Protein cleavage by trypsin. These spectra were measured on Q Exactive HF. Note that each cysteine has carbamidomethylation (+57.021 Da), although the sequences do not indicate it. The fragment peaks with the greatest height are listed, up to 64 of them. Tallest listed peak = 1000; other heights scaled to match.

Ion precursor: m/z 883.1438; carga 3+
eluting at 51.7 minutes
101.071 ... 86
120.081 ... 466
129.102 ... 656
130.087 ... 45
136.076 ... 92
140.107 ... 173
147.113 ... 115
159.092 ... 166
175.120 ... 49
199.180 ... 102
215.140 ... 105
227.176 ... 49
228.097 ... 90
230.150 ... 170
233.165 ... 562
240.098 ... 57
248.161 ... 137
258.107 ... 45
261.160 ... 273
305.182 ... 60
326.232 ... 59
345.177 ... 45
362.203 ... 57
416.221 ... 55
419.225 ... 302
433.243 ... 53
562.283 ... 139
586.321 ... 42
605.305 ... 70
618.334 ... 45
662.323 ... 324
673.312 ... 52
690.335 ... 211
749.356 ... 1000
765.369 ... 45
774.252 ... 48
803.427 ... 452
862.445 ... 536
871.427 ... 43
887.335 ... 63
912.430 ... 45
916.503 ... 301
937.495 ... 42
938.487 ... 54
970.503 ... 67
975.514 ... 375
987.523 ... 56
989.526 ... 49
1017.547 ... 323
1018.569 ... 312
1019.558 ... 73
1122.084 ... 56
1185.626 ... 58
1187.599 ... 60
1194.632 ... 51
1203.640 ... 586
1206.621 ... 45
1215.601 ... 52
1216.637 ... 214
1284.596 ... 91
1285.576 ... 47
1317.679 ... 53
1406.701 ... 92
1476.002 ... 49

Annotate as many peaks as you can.
147.113  y1
248.161  y2
305.182  y3
433.243  y4
562.283  y5
690.335  y6
803.427  y7
916.503  y8
1017.547  y9
1203.640  y10
261.160  b2
987.523  b8
129.102  y1-H2O
130.087  y1-NH3
230.150  y2-H2O
673.312  y6-NH3
1185.626  y10-H2O
871.427  b7-NH3
970.503  b8-NH3
233.165  a2
362.203  a3
199.180  internal-LL-CO
215.140  internal-TL
227.176  internal-LL
240.098  internal-EQ-H2O
258.107  internal-EQ
345.177  internal-DTK
101.071  imm(Q)
120.081  imm(F)
159.092  imm(W)

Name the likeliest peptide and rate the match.
FLEQQNKVLDTKWTLLQEQGTK [99%]

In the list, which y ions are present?
y1, y2, y3, y4, y5, y6, y7, y8, y9 and y10.

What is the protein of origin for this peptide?
Keratin, type II cytoskeletal 5 (KRT5, P13647, Homo sapiens), residues 188 to 209 (other genes whose proteins hold it: 1).

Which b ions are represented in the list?
b2 and b8.